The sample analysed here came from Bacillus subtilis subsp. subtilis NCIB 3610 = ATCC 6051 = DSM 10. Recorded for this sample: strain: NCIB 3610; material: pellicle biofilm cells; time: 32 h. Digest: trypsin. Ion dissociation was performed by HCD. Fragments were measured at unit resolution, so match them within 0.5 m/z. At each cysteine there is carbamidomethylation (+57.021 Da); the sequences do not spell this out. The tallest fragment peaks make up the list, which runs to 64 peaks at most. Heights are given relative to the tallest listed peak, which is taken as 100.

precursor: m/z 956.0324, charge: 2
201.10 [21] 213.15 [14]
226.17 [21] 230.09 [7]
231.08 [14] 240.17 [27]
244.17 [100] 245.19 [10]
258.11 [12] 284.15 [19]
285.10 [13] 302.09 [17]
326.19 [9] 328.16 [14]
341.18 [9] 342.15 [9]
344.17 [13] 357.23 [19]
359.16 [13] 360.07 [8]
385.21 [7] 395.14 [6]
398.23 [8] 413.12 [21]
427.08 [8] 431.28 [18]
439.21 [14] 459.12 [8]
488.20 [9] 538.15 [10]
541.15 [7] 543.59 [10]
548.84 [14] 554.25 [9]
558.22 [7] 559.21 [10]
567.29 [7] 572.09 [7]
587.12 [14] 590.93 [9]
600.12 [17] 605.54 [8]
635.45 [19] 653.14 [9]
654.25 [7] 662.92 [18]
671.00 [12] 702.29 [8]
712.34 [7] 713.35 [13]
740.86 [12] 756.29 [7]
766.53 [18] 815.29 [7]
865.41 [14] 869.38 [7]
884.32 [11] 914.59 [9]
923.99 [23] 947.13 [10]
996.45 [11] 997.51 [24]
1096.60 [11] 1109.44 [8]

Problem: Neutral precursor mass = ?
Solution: Mass (neutral) 1910.050 Da, computed as (m/z − 1.00728) × 2.

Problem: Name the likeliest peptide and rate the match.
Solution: AETEKPDLIVLDVMLPK
Assignment confidence: 99%

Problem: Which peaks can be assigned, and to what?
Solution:
201.10 b2
226.17 y2-H2O
244.17 y2
284.15 b3-H2O
302.09 b3
357.23 y3
413.12 b4-H2O
431.28 b4
488.20 y4
541.15 b5-H2O
559.21 b5
702.29 y6
712.34 b13++
884.32 b8
914.59 y8
947.13 precursor-H2O++
997.51 b9
1096.60 b10

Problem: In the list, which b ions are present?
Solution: b2, b3, b4, b5, b8, b9, b10 and b13.

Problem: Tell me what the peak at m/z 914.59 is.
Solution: The identity of the m/z 914.59 peak is y8: the last 8 residues (VLDVMLPK), charge 1+.